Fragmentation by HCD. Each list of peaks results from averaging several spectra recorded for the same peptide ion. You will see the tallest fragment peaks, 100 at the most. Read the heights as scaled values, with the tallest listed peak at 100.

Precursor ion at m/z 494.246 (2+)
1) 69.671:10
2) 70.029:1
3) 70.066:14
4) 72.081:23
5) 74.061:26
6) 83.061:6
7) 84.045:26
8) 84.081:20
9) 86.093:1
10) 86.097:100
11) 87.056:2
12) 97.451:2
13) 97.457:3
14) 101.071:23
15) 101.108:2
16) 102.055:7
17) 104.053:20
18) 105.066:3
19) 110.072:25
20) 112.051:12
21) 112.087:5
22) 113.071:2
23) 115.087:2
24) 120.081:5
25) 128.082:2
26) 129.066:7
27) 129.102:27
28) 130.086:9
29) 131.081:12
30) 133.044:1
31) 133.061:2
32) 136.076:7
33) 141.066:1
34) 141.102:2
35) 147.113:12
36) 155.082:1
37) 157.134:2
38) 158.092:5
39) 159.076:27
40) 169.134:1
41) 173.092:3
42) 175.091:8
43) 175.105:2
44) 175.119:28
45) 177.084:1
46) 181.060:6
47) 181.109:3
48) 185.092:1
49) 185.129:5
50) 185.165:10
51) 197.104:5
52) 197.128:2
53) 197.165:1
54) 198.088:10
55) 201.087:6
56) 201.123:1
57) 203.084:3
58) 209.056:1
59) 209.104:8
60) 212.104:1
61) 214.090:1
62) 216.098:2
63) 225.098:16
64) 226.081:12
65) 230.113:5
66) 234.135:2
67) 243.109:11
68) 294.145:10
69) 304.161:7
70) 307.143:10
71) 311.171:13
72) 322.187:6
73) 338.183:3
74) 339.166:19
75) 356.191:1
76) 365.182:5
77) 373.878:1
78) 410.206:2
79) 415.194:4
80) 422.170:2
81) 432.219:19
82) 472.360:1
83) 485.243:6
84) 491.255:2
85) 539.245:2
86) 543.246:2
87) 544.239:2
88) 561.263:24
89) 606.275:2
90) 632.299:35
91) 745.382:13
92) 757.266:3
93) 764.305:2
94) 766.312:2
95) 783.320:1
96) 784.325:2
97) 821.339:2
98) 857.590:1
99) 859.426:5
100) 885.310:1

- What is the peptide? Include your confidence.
  QNLAQ(+0.98)QER [98%]

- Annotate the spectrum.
  * 84.045 = imm(E-H2O)
* 86.097 = imm(L/I)
* 87.056 = imm(N)
* 101.071 = a1
* 102.055 = imm(E)
* 112.087 = imm(R-NH3)
* 157.134 = LA-CO internal
* 158.092 = y1-NH3
* 173.092 = AQ(+0.98)-CO internal
* 175.119 = y1
* 185.129 = LA internal
* 201.087 = AQ(+0.98) internal
* 225.098 = b2-H2O
* 226.081 = b2-NH3
* 243.109 = b2
* 304.161 = y2
* 338.183 = b3-H2O
* 339.166 = b3-NH3
* 356.191 = b3
* 410.206 = b4-NH3
* 415.194 = y3-NH3
* 432.219 = y3
* 485.243 = precursor-H2O++
* 539.245 = b5-NH3
* 543.246 = y4-H2O
* 544.239 = y4-NH3
* 561.263 = y4
* 632.299 = y5
* 745.382 = y6
* 859.426 = y7